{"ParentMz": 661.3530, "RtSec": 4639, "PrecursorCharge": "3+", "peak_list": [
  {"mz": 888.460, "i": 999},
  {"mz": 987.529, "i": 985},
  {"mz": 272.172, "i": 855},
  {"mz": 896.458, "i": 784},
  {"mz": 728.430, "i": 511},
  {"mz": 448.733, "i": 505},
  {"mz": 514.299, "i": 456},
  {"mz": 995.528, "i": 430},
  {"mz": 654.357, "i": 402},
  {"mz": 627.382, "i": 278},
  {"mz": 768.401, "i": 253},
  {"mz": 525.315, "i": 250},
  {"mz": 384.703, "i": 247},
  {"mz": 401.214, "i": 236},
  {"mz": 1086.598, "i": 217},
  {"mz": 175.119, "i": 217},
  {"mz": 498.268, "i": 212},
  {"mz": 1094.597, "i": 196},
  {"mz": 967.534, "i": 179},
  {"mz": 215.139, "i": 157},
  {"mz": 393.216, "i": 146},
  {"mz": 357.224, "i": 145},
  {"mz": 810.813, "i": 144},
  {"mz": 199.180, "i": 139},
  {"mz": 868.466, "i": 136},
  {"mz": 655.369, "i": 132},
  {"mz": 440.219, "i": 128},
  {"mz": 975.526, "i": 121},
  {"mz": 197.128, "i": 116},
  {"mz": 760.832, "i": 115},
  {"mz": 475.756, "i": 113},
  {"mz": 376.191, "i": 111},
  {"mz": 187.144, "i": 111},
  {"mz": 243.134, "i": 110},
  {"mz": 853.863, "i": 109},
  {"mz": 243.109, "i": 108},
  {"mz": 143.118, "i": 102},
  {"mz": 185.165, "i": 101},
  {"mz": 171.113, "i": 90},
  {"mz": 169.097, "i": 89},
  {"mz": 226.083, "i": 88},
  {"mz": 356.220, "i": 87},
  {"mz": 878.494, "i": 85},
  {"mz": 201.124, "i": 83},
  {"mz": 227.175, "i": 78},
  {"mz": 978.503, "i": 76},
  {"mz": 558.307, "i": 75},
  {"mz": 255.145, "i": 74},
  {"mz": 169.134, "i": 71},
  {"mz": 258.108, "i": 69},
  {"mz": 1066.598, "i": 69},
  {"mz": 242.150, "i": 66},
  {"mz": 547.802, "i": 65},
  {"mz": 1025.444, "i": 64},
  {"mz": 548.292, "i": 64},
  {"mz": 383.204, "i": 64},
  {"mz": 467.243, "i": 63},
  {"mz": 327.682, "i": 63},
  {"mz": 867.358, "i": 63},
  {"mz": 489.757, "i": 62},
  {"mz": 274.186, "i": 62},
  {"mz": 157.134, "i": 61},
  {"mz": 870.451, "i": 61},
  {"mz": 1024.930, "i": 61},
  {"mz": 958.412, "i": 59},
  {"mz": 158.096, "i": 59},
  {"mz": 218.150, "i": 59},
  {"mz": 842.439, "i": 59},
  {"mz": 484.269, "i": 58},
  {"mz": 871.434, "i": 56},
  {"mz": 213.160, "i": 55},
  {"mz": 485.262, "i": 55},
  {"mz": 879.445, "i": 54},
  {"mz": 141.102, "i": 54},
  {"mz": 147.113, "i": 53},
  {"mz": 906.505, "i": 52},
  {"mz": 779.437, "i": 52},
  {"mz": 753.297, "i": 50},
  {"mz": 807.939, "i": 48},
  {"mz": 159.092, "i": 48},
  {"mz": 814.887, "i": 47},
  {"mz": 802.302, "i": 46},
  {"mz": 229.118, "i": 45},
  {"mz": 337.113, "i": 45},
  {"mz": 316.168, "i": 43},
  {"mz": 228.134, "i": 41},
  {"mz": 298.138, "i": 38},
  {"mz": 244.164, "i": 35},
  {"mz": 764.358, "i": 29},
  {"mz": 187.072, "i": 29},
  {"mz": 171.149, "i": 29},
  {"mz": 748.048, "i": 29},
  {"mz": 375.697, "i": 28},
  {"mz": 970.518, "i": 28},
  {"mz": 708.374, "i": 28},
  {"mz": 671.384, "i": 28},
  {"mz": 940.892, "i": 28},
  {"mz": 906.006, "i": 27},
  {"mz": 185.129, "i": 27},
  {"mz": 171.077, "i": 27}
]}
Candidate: SRLPAENQVVC(+57.02)TLLEPR
Conf.: 99%
Alternative assignments: -
Molecular formula: C84H144N26O27S
Theoretical neutral mass: 1981.0415 Da
Precursor mass error: -2.2 ppm
Bonds covered: 13 of 16
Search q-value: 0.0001
Measured neutral mass: 1981.037 Da
Order not fixed by the main ion series: S1-L3, P4-A5
Annotated peaks: y1 at 175.119 | y2 at 272.172 | y3 at 401.214 | y4 at 514.299 | y5 at 627.382 | y6 at 728.430 | y7 at 888.460 | y8 at 987.529 | y9 at 1086.598 | b3 at 357.224 | b5 at 525.315 | b6 at 654.357 | b6++ at 327.682 | b7 at 768.401 | b7++ at 384.703 | b8 at 896.458 | b8++ at 448.733 | b9 at 995.528 | b9++ at 498.268 | b10 at 1094.597 | b10++ at 547.802 | y2-NH3 at 255.145 | y3-H2O at 383.204 | y7-H2O at 870.451 | y7-NH3 at 871.434 | y8-H2O++ at 485.262 | b7-H2O++ at 375.697 | b7-NH3++ at 376.191 | b8-NH3++ at 440.219 | b9-NH3 at 978.503 | b9-NH3++ at 489.757 | a8 at 868.466 | a9 at 967.534 | a10 at 1066.598 | internal PA-CO at 141.102 | internal PA at 169.097 | internal TL-CO at 187.144 | internal TL-H2O at 197.128 | internal LL-CO at 199.180 | internal TL at 215.139 | internal LL at 227.175 | internal QV at 228.134 | internal NQ at 243.109 | internal LE at 243.134 | internal PAE at 298.138 | internal LLE at 356.220

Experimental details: The analysed material came from Methylocystis hydrogenophila. Sample details: strain: SC2; material: cells. Cleavage enzyme: trypsin. Run on Q Exactive.